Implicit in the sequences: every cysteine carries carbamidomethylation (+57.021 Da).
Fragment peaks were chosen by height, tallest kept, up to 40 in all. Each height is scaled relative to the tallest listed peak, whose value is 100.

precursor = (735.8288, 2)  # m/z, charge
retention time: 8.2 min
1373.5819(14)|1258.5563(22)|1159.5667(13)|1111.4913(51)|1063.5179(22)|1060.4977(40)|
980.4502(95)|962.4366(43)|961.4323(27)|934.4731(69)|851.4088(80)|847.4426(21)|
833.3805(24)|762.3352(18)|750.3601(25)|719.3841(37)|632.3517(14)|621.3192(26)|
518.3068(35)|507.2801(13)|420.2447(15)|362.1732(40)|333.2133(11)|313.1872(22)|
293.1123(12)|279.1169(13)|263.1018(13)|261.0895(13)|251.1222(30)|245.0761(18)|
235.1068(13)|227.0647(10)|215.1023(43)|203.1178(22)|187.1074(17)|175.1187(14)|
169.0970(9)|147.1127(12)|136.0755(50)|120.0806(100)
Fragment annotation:
y1 175.1187
y4 518.3068
y5 632.3517
y6 719.3841
y7 847.4426
y8 934.4731
y9 1063.5179
b2 245.0761
b2-H2O 227.0647
Imm-F 120.0806
Imm-Y 136.0755
Candidate sequences:
* EDYESQSNPVFR (high)
Molecular formula: C63H91N17O24
Monoisotopic mass: 1469.6423 Da
Precursor mass error: +0.5 ppm
Matched intensity: 33%
Bonds covered: 8 of 11

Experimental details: Proteins were cut into peptides with trypsin. Recorded on Orbitrap Fusion Lumos.